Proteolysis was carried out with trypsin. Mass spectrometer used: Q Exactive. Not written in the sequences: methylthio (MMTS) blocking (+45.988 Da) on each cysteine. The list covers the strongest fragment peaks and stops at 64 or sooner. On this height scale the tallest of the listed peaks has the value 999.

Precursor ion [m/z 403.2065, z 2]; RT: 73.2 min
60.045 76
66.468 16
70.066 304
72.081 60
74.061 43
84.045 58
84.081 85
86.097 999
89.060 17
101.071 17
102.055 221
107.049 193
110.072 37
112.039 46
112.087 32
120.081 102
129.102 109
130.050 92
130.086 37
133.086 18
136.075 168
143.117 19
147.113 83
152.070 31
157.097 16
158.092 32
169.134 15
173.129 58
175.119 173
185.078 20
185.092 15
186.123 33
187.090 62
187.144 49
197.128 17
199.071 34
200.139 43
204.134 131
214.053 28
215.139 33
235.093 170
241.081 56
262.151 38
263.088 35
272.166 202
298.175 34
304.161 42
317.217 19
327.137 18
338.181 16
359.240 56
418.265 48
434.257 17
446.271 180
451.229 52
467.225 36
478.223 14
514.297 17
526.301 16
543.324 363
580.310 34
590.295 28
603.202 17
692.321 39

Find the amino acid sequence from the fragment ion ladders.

At charge 2+, a precursor m/z of 403.2065 gives a neutral mass of 804.398 Da.

y ladder, starting at 19.018 for water plus a proton, read from the C-terminus:
y1 175.119: +156.101 = R
y3 359.240: +184.121 = a mass that would fit A + L/I
y4 446.271: +87.031 = S
y5 543.324: +97.053 = P
y6 692.321: +148.997 = C(+45.99)
MH+ exceeds the last y ion by 113.08, corresponding to L/I

Combined: LCPS[184.121 Da]R. These steps give only the mass of each gap. L stands for leucine or isoleucine, which have the same mass.

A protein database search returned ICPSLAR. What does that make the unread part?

- LA: calculated 184.121, observed 184.121
Its calculated mass is 804.399 Da, and the precursor gives 804.398.

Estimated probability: 0.99
Interpreted peaks: {"Imm-S": 60.045, "Imm-P": 70.066, "Imm-L/I": 86.097, "Imm-R-NH3": 112.087, "internal-PS-CO": 157.097, "y1-NH3": 158.092, "y1": 175.119, "internal-PS": 185.092, "a2": 235.093, "b2": 263.088, "y5(2+)": 272.166, "internal-PSL": 298.175, "y3": 359.240, "y4": 446.271, "y5-NH3": 526.301, "y5": 543.324, "y6": 692.321}